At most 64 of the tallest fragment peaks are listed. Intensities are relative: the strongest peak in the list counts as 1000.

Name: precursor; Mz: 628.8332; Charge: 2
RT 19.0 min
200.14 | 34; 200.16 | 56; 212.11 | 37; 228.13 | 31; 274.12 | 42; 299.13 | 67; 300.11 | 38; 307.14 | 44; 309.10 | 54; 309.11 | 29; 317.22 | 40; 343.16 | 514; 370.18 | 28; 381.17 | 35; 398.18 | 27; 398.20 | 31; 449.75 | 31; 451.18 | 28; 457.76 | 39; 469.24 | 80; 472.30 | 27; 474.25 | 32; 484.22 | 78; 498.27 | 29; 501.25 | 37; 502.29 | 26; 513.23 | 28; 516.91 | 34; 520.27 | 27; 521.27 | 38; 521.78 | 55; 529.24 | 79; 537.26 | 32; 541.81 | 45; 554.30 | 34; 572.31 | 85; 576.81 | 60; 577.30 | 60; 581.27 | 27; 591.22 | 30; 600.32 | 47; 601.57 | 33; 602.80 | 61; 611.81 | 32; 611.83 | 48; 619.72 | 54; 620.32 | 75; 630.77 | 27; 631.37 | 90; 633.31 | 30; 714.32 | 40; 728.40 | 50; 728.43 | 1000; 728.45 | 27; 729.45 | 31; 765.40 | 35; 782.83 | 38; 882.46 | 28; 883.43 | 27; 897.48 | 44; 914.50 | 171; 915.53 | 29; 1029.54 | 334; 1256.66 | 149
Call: NIDWPSNIGIK
Certainty: 0.99
Not ruled out: none close
Modified residues: none
Cleavages seen: 5 of 10
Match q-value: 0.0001
From protein: Peroxisomal membrane protein PEX17 (PEX17, P40155)
Protein positions: 10-20
Precursor neutral mass: 1255.652 Da
Ion assignments: 317.22 (y3), 631.37 (y6), 728.43 (y7), 914.50 (y8), 457.76 (y8 2+), 1029.54 (y9), 228.13 (b2), 343.16 (b3), 529.24 (b4), 897.48 (y8-NH3), 200.14 (a2), 501.25 (a4), 620.32 (p-NH3 2+), 1256.66 (p), 469.24 (int. PSNIG)

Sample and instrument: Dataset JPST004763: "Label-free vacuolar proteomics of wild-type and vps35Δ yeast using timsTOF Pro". Species of origin: Saccharomyces cerevisiae. Recorded for this sample: strain: BY4741; material: isolated vacuoles; genotype: vps35 deletion; time: stationary phase. The digesting enzyme was trypsin. Spectra from timsTOF Pro.